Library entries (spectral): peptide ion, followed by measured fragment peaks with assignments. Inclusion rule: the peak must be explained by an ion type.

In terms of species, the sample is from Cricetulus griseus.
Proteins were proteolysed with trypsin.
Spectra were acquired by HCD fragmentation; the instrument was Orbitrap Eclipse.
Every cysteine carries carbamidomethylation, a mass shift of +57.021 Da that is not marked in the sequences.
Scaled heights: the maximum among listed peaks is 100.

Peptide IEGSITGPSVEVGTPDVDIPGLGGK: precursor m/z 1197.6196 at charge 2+
mz: 243.134, int: 6 = b2 | mz: 261.155, int: 13 = y3 | mz: 341.183, int: 4 = int GPSV |
mz: 369.176, int: 11 = b4-H2O | mz: 387.188, int: 10 = b4 | mz: 528.313, int: 100 = y6 |
mz: 583.307, int: 5 = b6-H2O | mz: 640.326, int: 6 = b7-H2O | mz: 641.400, int: 17 = y7 |
mz: 658.338, int: 5 = b7 | mz: 756.426, int: 9 = y8 | mz: 855.491, int: 7 = y9 |
mz: 923.480, int: 8 = b10-H2O | mz: 941.490, int: 5 = b10 | mz: 1067.568, int: 38 = y11 |
mz: 1070.528, int: 6 = b11 | mz: 1168.619, int: 7 = y12 | mz: 1169.599, int: 11 = b12 |
mz: 1225.640, int: 30 = y13 | mz: 1309.653, int: 6 = b14-H2O | mz: 1324.705, int: 15 = y14 |
mz: 1327.681, int: 4 = b14 | mz: 1453.751, int: 20 = y15 | mz: 1736.912, int: 16 = y18 |
mz: 1793.933, int: 17 = y19 | mz: 1894.970, int: 11 = y20 | mz: 1895.975, int: 16 = y20 isotope
Assignment confidence: 0.99

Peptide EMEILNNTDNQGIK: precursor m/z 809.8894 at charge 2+
mz: 233.095, int: 31 = a2 | mz: 243.080, int: 24 = b2-H2O | mz: 260.196, int: 42 = y2 |
mz: 261.091, int: 27 = b2 | mz: 372.121, int: 44 = b3-H2O | mz: 390.131, int: 69 = b3 |
mz: 503.208, int: 28 = b4 | mz: 775.395, int: 26 = y7 | mz: 889.438, int: 40 = y8 |
mz: 986.461, int: 25 = y9-NH3 | mz: 1003.477, int: 100 = y9 | mz: 1116.560, int: 85 = y10
Assignment confidence: 0.99

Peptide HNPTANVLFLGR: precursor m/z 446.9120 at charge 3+
mz: 175.118, int: 21 = y1 | mz: 216.602, int: 12 = b4-H2O++ | mz: 232.140, int: 10 = y2 |
mz: 252.108, int: 22 = b2 | mz: 345.225, int: 23 = y3 | mz: 492.292, int: 100 = y4 |
mz: 521.246, int: 13 = b5 | mz: 605.374, int: 50 = y5 | mz: 734.354, int: 35 = b7
Assignment confidence: 0.99